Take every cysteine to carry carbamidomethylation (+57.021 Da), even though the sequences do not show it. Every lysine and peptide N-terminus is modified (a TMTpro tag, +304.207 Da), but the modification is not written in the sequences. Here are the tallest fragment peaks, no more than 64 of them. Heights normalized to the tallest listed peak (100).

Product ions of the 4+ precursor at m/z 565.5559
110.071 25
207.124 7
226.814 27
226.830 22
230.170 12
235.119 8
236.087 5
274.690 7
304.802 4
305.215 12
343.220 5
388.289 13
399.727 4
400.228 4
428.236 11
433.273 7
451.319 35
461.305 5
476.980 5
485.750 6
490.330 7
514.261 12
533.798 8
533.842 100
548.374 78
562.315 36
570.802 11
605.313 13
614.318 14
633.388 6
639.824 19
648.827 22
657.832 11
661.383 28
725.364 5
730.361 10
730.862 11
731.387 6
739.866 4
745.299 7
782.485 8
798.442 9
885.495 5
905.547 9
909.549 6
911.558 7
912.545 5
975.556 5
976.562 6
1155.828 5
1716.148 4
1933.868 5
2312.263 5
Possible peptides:
1) QEVHGN(deam)GLSSYPHPK (near certain, 98%)
PTMs: deamidation on N6
Formula: C88[13C]14H157N23[15N]4O30
Calculated mass: 2258.1941 Da
Precursor mass error: +0.2 ppm
Explained intensity: 57%
Precursor neutral mass: 2258.194 Da
Stretches of unproven order: none
Peak labels: 548.374: y2; 562.315: b2; 451.319: y1; 661.383: b3; 110.071: immonium H; 648.827: b10-H2O^2+; 614.318: b9^2+; 605.313: b9-H2O^2+; 305.215: cleaved tag; 514.261: b7^2+; 730.862: b11-H2O^2+ iso1; 657.832: b10^2+; 428.236: b5^2+; 570.802: b8^2+; 730.361: b11-H2O^2+; 798.442: b4; 782.485: y4; 235.119: internal PH; 274.690: y2^2+; 207.124: internal PH-CO; 433.273: b1; 485.750: b6^2+; 633.388: a3; 731.387: y11^2+; 343.220: y3^2+; 399.727: b4^2+

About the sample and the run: Peptides were generated by digestion with trypsin. Acquisition was done on Orbitrap Fusion Lumos.